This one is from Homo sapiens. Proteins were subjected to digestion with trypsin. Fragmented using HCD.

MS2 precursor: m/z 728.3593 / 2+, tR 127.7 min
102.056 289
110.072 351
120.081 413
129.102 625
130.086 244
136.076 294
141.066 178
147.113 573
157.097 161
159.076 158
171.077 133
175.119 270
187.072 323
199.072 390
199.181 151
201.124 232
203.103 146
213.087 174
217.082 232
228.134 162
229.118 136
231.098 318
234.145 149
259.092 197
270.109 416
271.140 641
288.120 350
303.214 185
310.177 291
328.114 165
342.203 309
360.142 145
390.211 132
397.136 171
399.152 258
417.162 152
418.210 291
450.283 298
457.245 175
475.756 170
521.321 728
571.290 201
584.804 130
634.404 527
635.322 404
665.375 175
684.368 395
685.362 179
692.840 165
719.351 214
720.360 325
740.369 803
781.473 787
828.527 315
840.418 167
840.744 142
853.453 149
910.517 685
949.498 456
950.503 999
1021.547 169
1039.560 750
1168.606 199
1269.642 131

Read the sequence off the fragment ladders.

The precursor is at m/z 728.3593, its charge is 2+, and its neutral mass is 1454.704 Da.

From the C-terminus, the y series, with water plus one proton (19.018) as its origin:
y1 147.113: +128.095 = K
y2 303.214: +156.101 = R
y3 450.283: +147.069 = F
y4 521.321: +71.038 = A
y5 634.404: +113.083 = L/I
y6 781.473: +147.069 = F
y7 910.517: +129.044 = E
y8 1039.560: +129.043 = E
y9 1168.606: +129.046 = E
y10 1269.642: +101.036 = T
MH+ minus the last y ion: 186.07 = a gap (could be W, or A + D, or E + G, in either order)

For the b series, read from the N-terminus and start from a proton (1.007):
b? 187.072: +186.065 = a gap (could be W, or A + D, or E + G, in either order)
b? 288.120: +101.048 = T
b? 417.162: +129.042 = E

Sequence with mass gaps: [gap 186.065]TEEEFLAFRK. Each L may be isoleucine.

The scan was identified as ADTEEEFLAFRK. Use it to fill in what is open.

- AD: calculated 186.064, observed 186.065
Calculated mass 1454.704 Da; observed 1454.704 Da.

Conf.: 0.99
Assignments: imm. E at 102.06, imm. F at 120.08, y1-H2O at 129.10, y1-NH3 at 130.09, y1 at 147.11, a2 at 159.08, b2 at 187.07, int. DT-H2O at 199.07, int. TE-CO at 203.10, int. TE-H2O at 213.09, int. DT at 217.08, int. TE at 231.10, int. EE at 259.09, b3-H2O at 270.11, b3 at 288.12, y2 at 303.21, int. TEE at 360.14, b4-H2O at 399.15, b4 at 417.16, y3 at 450.28, y4 at 521.32, y9++ at 584.80, y5 at 634.40, y10++ at 635.32, y11++ at 692.84, precursor-H2O++ at 719.35, y6 at 781.47, y7 at 910.52, y8-H2O at 1021.55, y8 at 1039.56, y9 at 1168.61, y10 at 1269.64